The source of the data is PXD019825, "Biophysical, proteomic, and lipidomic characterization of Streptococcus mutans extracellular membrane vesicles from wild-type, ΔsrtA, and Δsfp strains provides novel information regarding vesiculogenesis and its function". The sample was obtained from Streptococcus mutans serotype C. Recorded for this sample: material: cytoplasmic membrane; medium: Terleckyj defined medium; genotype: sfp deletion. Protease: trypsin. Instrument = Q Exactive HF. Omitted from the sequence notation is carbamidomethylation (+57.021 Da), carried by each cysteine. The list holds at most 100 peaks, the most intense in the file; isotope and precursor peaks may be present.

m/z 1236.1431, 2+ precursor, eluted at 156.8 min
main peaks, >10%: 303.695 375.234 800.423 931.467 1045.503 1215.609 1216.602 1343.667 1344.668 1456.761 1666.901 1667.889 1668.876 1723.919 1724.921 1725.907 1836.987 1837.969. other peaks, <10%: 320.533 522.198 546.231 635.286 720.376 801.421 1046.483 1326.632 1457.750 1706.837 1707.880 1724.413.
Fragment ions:
375.234 y3
800.423 y7
931.467 y8
1045.503 y9
1215.609 y11
1343.667 y12
1456.761 y13
1666.901 y15
1723.919 y16
1836.987 y17
635.286 b6
1326.632 y12-NH3
720.376 y13-NH3 2+
546.231 b5-H2O
801.421 y7 isotope
1344.668 y12 isotope
1724.921 y16 isotope
Candidate peptides: {"LGMFDAIGPILQGLNMPVNDLSR": "90%"}
Modified residues: none | Molecular formula: C109H179N29O32S2 | Calculated monoisotopic mass: 2470.2712 Da | Error: +0.2 ppm | Matched intensity: 73% | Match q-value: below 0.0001 | Protein match: Phosphate acetyltransferase (pta, A0AAX1K515) | Protein's organism: Streptococcus mutans | Residues whose order the peaks leave open: L1-A6, P9-I10, G13-L14, P17-D20, L21-R23